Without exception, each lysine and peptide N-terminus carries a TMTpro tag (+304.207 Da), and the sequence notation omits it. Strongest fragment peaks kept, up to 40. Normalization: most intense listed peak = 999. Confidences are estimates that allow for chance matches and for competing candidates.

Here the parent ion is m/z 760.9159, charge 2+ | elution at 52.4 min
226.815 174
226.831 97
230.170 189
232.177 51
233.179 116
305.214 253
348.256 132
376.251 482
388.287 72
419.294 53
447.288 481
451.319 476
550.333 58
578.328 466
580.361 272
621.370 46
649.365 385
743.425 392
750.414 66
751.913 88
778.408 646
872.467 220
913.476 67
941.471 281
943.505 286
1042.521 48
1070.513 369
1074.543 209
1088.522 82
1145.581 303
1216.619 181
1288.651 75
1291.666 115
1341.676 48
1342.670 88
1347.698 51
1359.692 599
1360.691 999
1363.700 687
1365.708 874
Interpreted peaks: whole tag = 305.21 | a1 = 348.26 | b1 = 376.25 | a2 = 419.29 | b2 = 447.29 | y1 = 451.32 | a3 = 550.33 | b3 = 578.33 | y2 = 580.36 | a4 = 621.37 | b4 = 649.37 | y3 = 743.43 | a5 = 750.41 | p-18^2 = 751.91 | b5 = 778.41 | y4 = 872.47 | a6 = 913.48 | b6 = 941.47 | y5 = 943.51 | a7 = 1042.52 | b7 = 1070.51 | y6 = 1074.54 | y7 = 1145.58
Putative peptide: AAMAEYEK (confidence 99%)
Share of listed intensity explained: 57%
Cleavages seen: 7 of 7
Measured neutral mass: 1519.817 Da

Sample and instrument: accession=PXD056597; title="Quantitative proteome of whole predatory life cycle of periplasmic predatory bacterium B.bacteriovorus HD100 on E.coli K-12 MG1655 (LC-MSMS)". Sample organism: Bdellovibrio bacteriovorus HD100. Conditions of this sample: strain: HD100 and K-12 MG1655; material: cell pellet; genotype: wild type; medium: Ca/HEPES buffer. Proteins were cut into peptides with trypsin. Acquisition instrument: Orbitrap Fusion Lumos.